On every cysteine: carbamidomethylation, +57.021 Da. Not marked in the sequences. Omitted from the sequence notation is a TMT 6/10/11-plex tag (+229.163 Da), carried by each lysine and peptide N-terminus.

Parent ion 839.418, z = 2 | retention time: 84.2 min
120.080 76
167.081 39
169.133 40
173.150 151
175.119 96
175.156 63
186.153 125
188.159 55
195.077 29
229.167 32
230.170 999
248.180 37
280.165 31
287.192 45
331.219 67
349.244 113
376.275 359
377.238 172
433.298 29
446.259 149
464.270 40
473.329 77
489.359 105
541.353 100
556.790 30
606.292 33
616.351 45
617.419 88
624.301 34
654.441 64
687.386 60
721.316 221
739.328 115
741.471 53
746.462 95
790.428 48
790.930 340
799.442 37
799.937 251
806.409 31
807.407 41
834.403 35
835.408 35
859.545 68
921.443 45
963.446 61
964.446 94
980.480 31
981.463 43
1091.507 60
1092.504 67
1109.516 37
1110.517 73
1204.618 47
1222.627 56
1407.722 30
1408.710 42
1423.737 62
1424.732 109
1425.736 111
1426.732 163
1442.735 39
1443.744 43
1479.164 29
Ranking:
#1 FS[Phospho]CDIEQLK (high, 99%)
Molecular formula: C65[13C]8H119N14[15N]2O24PS | Calculated monoisotopic mass: 1676.8251 Da | Matched intensity: 46% | Backbone bonds with an ion: 6 of 8 | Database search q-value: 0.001 | Protein: SPATS2-like protein (SPATS2L, Q9NUQ6) | Protein positions: 337-345 | Observed mass: 1676.821 Da
Fragment assignments: Imm-F 120.080 | intact tag 230.170 | a1 349.244 | y1 376.275 | b1 377.238 | b2-H3PO4 446.259 | y2 489.359 | b3-H3PO4 606.292 | y3 617.419 | b4-H3PO4 721.316 | y4 746.462 | precursor-H3PO4^2 790.428 | b5-H3PO4 834.403 | b5-H3PO4 M+1 835.408 | y5 859.545 | b6-H3PO4 963.446 | b7-H3PO4 1091.507 | b7-H3PO4 M+1 1092.504

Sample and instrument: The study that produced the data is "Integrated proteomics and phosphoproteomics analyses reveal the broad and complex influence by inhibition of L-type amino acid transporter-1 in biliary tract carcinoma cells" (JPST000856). Organism(s): Homo sapiens. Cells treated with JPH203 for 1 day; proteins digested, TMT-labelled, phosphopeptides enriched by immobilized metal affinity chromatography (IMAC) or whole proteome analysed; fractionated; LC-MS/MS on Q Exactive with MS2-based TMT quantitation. Conditions of this sample: strain: HuCCT1; material: biliary tract cancer cells; extract: IMAC phosphopeptide enrichment. Proteins were cut into peptides with trypsin. Source instrument: Q Exactive.